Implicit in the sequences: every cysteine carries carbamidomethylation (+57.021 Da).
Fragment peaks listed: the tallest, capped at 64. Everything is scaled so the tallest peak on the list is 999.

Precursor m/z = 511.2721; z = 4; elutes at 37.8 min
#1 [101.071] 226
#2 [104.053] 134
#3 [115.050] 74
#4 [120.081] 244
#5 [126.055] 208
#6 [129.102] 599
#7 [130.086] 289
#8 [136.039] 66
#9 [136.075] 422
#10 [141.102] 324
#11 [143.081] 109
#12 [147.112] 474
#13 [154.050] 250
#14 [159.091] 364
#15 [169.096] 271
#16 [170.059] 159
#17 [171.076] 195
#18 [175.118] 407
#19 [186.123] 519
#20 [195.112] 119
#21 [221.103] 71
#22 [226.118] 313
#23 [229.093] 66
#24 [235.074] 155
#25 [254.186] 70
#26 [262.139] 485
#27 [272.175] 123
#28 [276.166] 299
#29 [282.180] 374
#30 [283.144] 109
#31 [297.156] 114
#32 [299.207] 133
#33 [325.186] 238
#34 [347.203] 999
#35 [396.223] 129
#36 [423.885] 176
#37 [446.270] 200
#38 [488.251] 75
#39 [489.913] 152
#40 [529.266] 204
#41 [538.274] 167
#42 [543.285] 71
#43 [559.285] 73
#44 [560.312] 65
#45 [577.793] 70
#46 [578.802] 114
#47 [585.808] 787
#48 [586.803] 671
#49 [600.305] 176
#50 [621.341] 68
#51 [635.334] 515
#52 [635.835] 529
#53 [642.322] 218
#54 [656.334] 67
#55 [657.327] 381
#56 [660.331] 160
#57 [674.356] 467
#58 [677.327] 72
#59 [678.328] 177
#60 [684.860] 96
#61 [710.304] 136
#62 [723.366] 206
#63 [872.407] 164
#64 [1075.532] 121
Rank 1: APQVYTIPPPKEQ[Deamidated]MAKDK
Assignment confidence: very likely
Elemental formula: C92H148N22O28S
Calculated monoisotopic mass: 2041.0554 Da
Mass error: +1.9 ppm
Backbone bonds with an ion: 10 of 17
Neutral mass: 2041.059 Da
Order not fixed by the main ion series: A1-P2, P10-K16
Ions assigned: imm(Q) (101.071); imm(M) (104.053); y1-H2O (129.102); y1-NH3 (130.086); imm(Y) (136.075); a2 (141.102); y1 (147.112); b2 (169.096); y2 (262.139); b3 (297.156); int(PQV) (325.186); b4 (396.223); y11 3+ (423.885); int(PQVY) (488.251); y9-H2O 2+ (529.266); y9 2+ (538.274); b5 (559.285); y10-H2O 2+ (577.793); y10 2+ (586.803); y11 2+ (635.334); y11 2+ isotope (635.835); b6-H2O (642.322); b6 (660.331); y9 (1075.532)

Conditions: FLAG immunoprecipitation from cell lysates; reduction with TCEP, alkylation with iodoacetamide, trypsin digestion 16 h at 37 °C, C18 cleanup; LC-MS/MS on Orbitrap, Proteome Discoverer results. Sample conditions: organism: Mycobacterium smegmatis; material: cell lysate immunoprecipitate; treatment: anti-FLAG pull-down; time: 12 h growth. The enzyme used for digestion was trypsin. MS/MS on orbitrap, fragmentation by HCD.